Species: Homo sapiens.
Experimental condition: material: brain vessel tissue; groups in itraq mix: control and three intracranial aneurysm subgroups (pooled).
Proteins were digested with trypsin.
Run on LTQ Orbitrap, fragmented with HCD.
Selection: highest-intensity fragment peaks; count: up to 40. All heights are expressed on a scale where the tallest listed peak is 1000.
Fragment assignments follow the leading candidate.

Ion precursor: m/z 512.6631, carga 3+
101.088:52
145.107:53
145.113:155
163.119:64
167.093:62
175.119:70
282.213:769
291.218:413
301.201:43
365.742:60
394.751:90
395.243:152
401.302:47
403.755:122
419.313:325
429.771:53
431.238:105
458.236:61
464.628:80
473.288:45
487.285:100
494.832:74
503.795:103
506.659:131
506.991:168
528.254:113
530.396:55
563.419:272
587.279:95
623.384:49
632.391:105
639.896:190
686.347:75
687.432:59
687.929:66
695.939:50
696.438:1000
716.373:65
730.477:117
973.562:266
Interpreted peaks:
282.213	y2^2+
291.218	y1
365.742	b4^2+
394.751	y4-H2O^2+
395.243	y4-NH3^2+
403.755	y4^2+
429.771	b5^2+
473.288	internal K[iTRAQ4plex]AE
487.285	b6^2+
503.795	y6^2+
506.659	precursor-H2O^3+
506.991	precursor-NH3^3+
530.396	b2
563.419	y2
623.384	b7^2+
639.896	y7^2+
730.477	b4
973.562	b6
Leading candidate: [iTRAQ4plex]-IK[iTRAQ4plex]AEQDK[iTRAQ4plex]K[iTRAQ4plex]
Est. probability: 0.90
PTMs: an iTRAQ 4-plex tag on the N-terminus, an iTRAQ 4-plex tag on K2, an iTRAQ 4-plex tag on K7 and an iTRAQ 4-plex tag on K8 | Molecular formula: C57[13C]12H122N16[15N]4O18 | Matched intensity: 53% | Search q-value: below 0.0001 | Source protein: Caldesmon (CALD1, Q05682) | Order taken from the database: A3-E4